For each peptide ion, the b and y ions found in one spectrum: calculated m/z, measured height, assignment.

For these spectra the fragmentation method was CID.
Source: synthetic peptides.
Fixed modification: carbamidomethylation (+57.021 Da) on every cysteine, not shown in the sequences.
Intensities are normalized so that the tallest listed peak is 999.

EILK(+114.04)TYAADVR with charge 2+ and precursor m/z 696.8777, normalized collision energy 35
[
243.134, 90 <b2>
274.187, 749 <y2>
356.218, 130 <b3>
389.214, 150 <y3>
460.251, 210 <y4>
519.272, 270 <y8²⁺>
531.289, 300 <y5>
575.814, 789 <y9²⁺>
598.356, 150 <b4>
632.356, 70 <y10²⁺>
795.400, 999 <y7>
862.467, 60 <b6>
933.504, 70 <b7>
1004.541, 70 <b8>
1037.537, 200 <y8>
1119.568, 260 <b9>
1150.621, 60 <y9>
1218.636, 50 <b10>
]

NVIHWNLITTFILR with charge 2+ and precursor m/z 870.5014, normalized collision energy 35
[
288.203, 30 <y2>
327.203, 50 <b3>
401.287, 40 <y3>
439.238, 10 <b7²⁺>
464.262, 200 <b4>
488.813, 20 <y8²⁺>
545.835, 20 <y9²⁺>
546.303, 10 <b9²⁺>
548.355, 80 <y4>
596.827, 20 <b10²⁺>
649.403, 110 <y5>
650.341, 240 <b5>
670.362, 20 <b11²⁺>
707.404, 999 <y11²⁺>
726.904, 40 <b12²⁺>
750.451, 310 <y6>
764.384, 519 <b6>
783.446, 50 <b13²⁺>
813.480, 70 <y13²⁺>
863.535, 260 <y7>
877.468, 80 <b7>
976.619, 230 <y8>
990.552, 130 <b8>
1090.662, 539 <y9>
1091.600, 380 <b9>
1192.647, 30 <b10>
1276.741, 809 <y10>
1339.716, 20 <b11>
1413.800, 280 <y11>
1452.800, 60 <b12>
1526.884, 40 <y12>
1565.884, 70 <b13>
]

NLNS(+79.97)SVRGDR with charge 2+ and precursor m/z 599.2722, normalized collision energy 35
[
175.119, 30 <y1>
228.134, 20 <b2>
345.188, 20 <y6²⁺>
347.167, 30 <y3>
428.687, 30 <y7²⁺>
454.703, 10 <b8²⁺>
485.709, 90 <y8²⁺>
503.268, 30 <y4>
509.176, 20 <b4>
512.216, 30 <b9²⁺>
542.251, 999 <y9²⁺>
689.369, 50 <y6>
851.377, 30 <b7>
856.367, 30 <y7>
908.399, 10 <b8>
970.410, 20 <y8>
1023.426, 100 <b9>
]

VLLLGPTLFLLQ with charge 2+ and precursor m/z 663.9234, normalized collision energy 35
[
213.160, 103 <b2>
260.160, 323 <y2>
326.244, 191 <b3>
373.245, 220 <y3>
439.328, 264 <b4>
496.349, 162 <b5>
520.313, 999 <y4>
593.402, 235 <b6>
633.397, 250 <y5>
694.450, 29 <b7>
734.445, 29 <y6>
807.534, 881 <b8>
831.497, 147 <y7>
888.519, 573 <y8>
954.602, 279 <b9>
1001.603, 206 <y9>
1067.686, 529 <b10>
1114.687, 29 <y10>
1180.770, 838 <b11>
]

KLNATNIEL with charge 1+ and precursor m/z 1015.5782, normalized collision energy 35
[
356.229, 40 <b3>
427.266, 80 <b4>
528.314, 140 <b5>
589.319, 50 <y5>
642.357, 180 <b6>
755.441, 999 <b7>
774.399, 20 <y7>
884.484, 919 <b8>
887.483, 50 <y8>
]

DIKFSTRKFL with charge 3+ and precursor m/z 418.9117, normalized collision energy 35
[
132.102, 28 <y1>
229.118, 83 <b2>
279.170, 55 <y2>
332.711, 83 <y5²⁺>
376.227, 83 <y6²⁺>
407.265, 222 <y3>
449.761, 388 <y7²⁺>
488.782, 83 <b8²⁺>
504.282, 111 <b4>
513.808, 999 <y8²⁺>
562.317, 222 <b9²⁺>
563.366, 55 <y4>
570.350, 55 <y9²⁺>
898.515, 28 <y7>
]

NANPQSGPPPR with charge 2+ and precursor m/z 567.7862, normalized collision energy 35
[
186.087, 210 <b2>
272.172, 60 <y2>
300.130, 130 <b3>
369.224, 50 <y3>
397.183, 20 <b4>
418.225, 170 <y8²⁺>
466.277, 260 <y4>
475.246, 559 <y9²⁺>
510.765, 90 <y10²⁺>
523.299, 150 <y5>
525.242, 30 <b5>
610.331, 120 <y6>
612.274, 40 <b6>
669.295, 100 <b7>
738.389, 30 <y7>
766.348, 20 <b8>
835.442, 999 <y8>
949.485, 140 <y9>
]

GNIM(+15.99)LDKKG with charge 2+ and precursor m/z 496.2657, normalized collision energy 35
[
172.072, 161 <b2>
204.134, 290 <y2>
285.156, 161 <b3>
332.229, 999 <y3>
354.191, 32 <y6²⁺>
410.733, 516 <y7²⁺>
432.191, 193 <b4>
447.256, 193 <y4>
458.750, 129 <b8²⁺>
467.755, 161 <y8²⁺>
545.275, 193 <b5>
560.340, 258 <y5>
660.302, 580 <b6>
707.376, 387 <y6>
788.397, 129 <b7>
820.460, 97 <y7>
]

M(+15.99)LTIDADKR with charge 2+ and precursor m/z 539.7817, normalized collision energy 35
[
175.119, 100 <y1>
245.143, 20 <y4²⁺>
261.127, 250 <b2>
302.656, 20 <y5²⁺>
303.214, 999 <y2>
359.198, 30 <y6²⁺>
362.174, 120 <b3>
409.722, 180 <y7²⁺>
418.241, 40 <y3>
466.264, 90 <y8²⁺>
475.258, 80 <b4>
489.278, 220 <y4>
590.285, 90 <b5>
604.305, 340 <y5>
661.323, 20 <b6>
717.389, 370 <y6>
776.349, 350 <b7>
818.437, 579 <y7>
904.444, 20 <b8>
931.521, 80 <y8>
]

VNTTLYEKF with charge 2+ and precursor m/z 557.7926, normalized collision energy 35
[
166.086, 140 <y1>
214.119, 350 <b2>
293.647, 10 <y4²⁺>
294.181, 330 <y2>
315.166, 170 <b3>
416.214, 80 <b4>
423.224, 200 <y3>
451.237, 40 <y7²⁺>
475.253, 60 <b8²⁺>
508.258, 130 <y8²⁺>
529.298, 440 <b5>
586.287, 659 <y4>
692.361, 170 <b6>
699.371, 330 <y5>
800.419, 430 <y6>
821.404, 260 <b7>
901.467, 999 <y7>
949.499, 450 <b8>
1015.509, 140 <y8>
]